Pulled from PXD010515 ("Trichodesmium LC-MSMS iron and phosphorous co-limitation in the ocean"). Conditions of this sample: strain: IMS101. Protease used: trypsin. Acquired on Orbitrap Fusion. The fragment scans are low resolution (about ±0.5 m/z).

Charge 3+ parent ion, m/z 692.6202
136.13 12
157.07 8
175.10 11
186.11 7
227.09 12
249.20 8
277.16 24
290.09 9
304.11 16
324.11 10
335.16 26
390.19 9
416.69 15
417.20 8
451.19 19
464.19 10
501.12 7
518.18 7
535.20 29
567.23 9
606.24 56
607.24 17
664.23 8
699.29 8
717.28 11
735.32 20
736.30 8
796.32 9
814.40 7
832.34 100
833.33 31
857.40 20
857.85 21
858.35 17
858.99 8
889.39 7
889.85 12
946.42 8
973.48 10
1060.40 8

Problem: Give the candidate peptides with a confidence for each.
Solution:
1. SSFEIYC(cam)ENNPEAAEC(cam)R (99%)

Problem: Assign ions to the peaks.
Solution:
y2: 335.16
y3: 464.19
y4: 535.20
y5: 606.24
y6: 735.32
y7: 832.34
y7²⁺: 416.69
y8: 946.42
y9: 1060.40
b4: 451.19
y4-NH3: 518.18
y6-H2O: 717.28
y7-H2O: 814.40
b3-H2O: 304.11
a6: 699.29
y1 or b2: 175.10
immonium Y: 136.13
y5 iso1: 607.24
y6 iso1: 736.30
y7 iso1: 833.33

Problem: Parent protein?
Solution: CP12 domain-containing protein (Tery_3389, Q10Z34), residues 55 to 71.